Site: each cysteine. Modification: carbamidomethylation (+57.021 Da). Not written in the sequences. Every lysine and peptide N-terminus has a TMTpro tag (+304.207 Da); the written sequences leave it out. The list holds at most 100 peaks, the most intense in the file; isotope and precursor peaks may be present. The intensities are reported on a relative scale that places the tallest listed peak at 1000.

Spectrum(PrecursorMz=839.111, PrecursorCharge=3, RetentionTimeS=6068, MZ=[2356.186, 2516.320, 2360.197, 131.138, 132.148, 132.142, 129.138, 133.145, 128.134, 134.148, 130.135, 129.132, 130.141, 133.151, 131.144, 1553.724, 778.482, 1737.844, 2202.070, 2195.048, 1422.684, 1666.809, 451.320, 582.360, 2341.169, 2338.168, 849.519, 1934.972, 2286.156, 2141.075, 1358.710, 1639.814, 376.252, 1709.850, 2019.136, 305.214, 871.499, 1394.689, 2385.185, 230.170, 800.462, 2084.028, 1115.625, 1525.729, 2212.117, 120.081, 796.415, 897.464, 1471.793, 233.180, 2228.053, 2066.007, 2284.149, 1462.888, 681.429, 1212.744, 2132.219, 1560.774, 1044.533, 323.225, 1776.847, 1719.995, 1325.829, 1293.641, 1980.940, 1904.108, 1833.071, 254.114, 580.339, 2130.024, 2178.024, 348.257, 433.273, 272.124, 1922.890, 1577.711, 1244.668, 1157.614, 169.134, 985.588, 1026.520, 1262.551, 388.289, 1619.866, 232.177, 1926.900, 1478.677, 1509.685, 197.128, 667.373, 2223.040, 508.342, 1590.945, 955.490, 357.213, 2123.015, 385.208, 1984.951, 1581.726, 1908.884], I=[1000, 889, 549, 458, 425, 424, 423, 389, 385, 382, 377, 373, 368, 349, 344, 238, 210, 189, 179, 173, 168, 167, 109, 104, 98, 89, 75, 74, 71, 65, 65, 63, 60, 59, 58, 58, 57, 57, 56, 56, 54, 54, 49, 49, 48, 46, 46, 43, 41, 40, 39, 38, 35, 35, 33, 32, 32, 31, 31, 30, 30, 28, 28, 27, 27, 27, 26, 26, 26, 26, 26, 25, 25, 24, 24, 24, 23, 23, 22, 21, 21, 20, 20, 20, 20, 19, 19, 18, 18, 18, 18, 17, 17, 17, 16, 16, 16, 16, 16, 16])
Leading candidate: AGFSETFLNEMIAPVMK with a sodium ion in place of a proton (+21.982 Da) (unlocalised) 90%
Organism: Rattus norvegicus
Measured neutral mass: 2514.311 Da
What each peak is: immonium F (120.081), tag reporter (128.134), tag reporter (129.132), tag reporter (129.138), tag reporter (130.135), tag reporter (130.141), tag reporter (131.138), tag reporter (131.144), tag reporter (132.142), tag reporter (132.148), tag reporter (133.145), tag reporter (133.151), tag reporter (134.148), intact tag (305.214), a1 (348.257), b1 (376.252), b2 (433.273), y1 (451.320), b3 (580.339), y2 (582.360), b4 (667.373), y3 (681.429), y4 (778.482), b5 (796.415), y5 (849.519), b6 (897.464), b7-H2O (1026.520), b7 (1044.533), b8 (1157.614), y8 (1244.668), y9 (1358.710), a10 (1394.689), b10 (1422.684), y10 (1471.793), a11 (1525.729), b11 (1553.724), b12 (1666.809), a13 (1709.850), b13 (1737.844)

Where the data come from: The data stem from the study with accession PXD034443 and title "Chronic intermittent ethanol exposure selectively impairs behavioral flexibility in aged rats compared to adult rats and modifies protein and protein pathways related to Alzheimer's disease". Sample: Rattus norvegicus. Sample details: material: hippocampus; time: aged (70 weeks old at start); tmt mix: ethanol gavage and water gavage rats; fraction: 13. The enzyme used for digestion was trypsin. Acquisition was done on Q Exactive HF.